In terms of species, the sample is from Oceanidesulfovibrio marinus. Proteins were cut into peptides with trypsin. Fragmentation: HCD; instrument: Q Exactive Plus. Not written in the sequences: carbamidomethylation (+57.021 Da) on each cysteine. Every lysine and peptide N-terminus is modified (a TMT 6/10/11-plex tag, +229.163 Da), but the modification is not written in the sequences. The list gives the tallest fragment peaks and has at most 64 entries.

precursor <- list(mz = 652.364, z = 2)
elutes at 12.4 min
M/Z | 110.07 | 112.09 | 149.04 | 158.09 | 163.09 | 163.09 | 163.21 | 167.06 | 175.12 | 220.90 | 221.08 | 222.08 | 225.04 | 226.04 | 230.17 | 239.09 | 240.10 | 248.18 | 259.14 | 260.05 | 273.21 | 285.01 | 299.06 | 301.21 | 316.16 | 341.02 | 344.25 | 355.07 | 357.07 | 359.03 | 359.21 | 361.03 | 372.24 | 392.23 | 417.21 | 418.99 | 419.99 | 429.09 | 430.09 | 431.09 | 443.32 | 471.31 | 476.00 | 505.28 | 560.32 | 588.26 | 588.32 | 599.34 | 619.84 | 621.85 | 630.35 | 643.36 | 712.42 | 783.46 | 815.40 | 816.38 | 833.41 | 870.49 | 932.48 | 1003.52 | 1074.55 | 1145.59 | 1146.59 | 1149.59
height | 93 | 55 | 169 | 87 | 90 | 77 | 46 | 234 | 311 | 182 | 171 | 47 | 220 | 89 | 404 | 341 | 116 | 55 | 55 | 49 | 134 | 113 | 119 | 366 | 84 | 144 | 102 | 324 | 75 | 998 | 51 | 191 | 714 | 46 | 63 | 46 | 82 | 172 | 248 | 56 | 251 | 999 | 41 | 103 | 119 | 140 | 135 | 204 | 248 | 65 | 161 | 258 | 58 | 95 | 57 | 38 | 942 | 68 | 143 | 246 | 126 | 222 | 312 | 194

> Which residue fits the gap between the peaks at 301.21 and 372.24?
A residue mass of 71.04, that of alanine (A), matches the observed gap of 71.03.

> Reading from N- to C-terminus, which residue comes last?
Arginine, symbol R.

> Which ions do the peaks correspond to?
175.12 y1 +R
833.41 y9
417.21 y9(2+)
932.48 y10 +V
1003.52 y11 +A
301.21 b1 +A
372.24 b2 +A
471.31 b3 +V
712.42 b6 +PSG
783.46 b7 +A
870.49 b8 +S
158.09 y1-NH3
259.14 y2-NH3
316.16 y3-NH3
815.40 y9-H2O
816.38 y9-NH3
273.21 a1
344.25 a2
443.32 a3
643.36 precursor-H2O(2+)
112.09 imm R-NH3
230.17 whole tag

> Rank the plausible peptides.
1. AAVPSGASTGTR (confidence 99%)